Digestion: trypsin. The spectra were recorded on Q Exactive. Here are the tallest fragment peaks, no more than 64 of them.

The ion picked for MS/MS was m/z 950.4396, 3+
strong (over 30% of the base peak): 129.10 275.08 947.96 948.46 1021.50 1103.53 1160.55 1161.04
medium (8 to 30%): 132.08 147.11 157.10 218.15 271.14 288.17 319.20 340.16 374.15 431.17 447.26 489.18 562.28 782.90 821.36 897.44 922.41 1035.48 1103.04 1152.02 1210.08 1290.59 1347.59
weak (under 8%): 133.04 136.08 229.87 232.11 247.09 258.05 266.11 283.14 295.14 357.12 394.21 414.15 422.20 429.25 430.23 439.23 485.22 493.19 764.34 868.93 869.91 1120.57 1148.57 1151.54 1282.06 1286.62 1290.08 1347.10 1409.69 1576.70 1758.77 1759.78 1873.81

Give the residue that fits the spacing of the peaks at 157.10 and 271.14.
Observed difference: 114.04. Matching residue: asparagine (N). Residue mass: 114.04.

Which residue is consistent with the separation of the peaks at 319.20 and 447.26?
Spacing 128.06 -> glutamine (Q), residue mass 128.06.

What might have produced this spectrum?
GVNC[Carbamidomethyl]VDYFTGGDRPYLITGSDDQTAK (high, 99%)

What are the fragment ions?
147.11 y1 | 218.15 y2 | 319.20 y3 | 447.26 y4 | 562.28 y5 | 764.34 y7 | 821.36 y8 | 922.41 y9 | 1035.48 y10 | 1148.57 y11 | 782.90 y14^2 | 868.93 y16^2 | 897.44 y17^2 | 947.96 y18^2 | 1021.50 y19^2 | 1103.04 y20^2 | 1160.55 y21^2 | 1210.08 y22^2 | 1290.08 y23^2 | 1347.10 y24^2 | 157.10 b2 | 271.14 b3 | 431.17 b4 | 429.25 y4-H2O | 430.23 y4-NH3 | 1151.54 y21-H2O^2 | 1152.02 y21-NH3^2 | 414.15 b4-NH3 | 129.10 a2 | 247.09 int(NC[Carbamidomethyl]-CO) | 275.08 int(NC[Carbamidomethyl]) | 374.15 int(VNC[Carbamidomethyl]) | 489.18 int(NC[Carbamidomethyl]VD) | 133.04 immonium C(cam) | 136.08 immonium Y | 948.46 y18^2+i | 1103.53 y20^2+i

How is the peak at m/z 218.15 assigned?
At m/z 218.15: y2, corresponding to the last 2 residues (AK), charge 1+.

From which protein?
Coatomer subunit beta' (SHCRBa_161_F21_R_50, A0A059Q1F3, Saccharum hybrid), residues 187 to 212.

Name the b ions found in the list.
b2, b3 and b4.